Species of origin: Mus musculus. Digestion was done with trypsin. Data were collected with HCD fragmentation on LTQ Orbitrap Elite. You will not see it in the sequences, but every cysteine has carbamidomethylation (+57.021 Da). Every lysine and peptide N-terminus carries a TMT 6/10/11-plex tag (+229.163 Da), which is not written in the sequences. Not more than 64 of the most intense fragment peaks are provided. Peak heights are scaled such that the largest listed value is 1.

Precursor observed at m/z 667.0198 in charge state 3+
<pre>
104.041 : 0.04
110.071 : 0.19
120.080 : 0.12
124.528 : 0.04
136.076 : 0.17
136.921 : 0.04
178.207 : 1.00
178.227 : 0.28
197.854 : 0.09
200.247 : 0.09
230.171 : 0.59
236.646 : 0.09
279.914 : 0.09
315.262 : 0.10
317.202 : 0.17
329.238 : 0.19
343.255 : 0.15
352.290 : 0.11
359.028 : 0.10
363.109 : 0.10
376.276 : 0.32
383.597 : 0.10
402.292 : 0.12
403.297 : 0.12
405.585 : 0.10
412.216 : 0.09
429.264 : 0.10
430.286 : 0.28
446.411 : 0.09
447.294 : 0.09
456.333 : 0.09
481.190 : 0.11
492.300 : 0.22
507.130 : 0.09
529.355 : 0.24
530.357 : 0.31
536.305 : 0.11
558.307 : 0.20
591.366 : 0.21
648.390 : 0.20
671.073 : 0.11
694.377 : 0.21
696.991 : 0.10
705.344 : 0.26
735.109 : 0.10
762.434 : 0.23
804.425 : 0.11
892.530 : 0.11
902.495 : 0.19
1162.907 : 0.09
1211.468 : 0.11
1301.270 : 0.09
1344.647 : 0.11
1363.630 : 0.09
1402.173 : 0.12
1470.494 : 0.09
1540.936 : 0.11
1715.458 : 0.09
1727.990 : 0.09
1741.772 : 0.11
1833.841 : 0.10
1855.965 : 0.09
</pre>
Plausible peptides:
#1 GAAEM[+15.9949]VLQM[+15.9949]ISACK, probability 90%
Precursor error: +1.1 ppm | Matched intensity: 19% | Backbone bonds with an ion: 6 of 13 | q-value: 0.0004
Marked peaks:
intact tag	230.171
y1	376.276
b3	429.264
y2	536.305
b4	558.307
y4	694.377
b5	705.344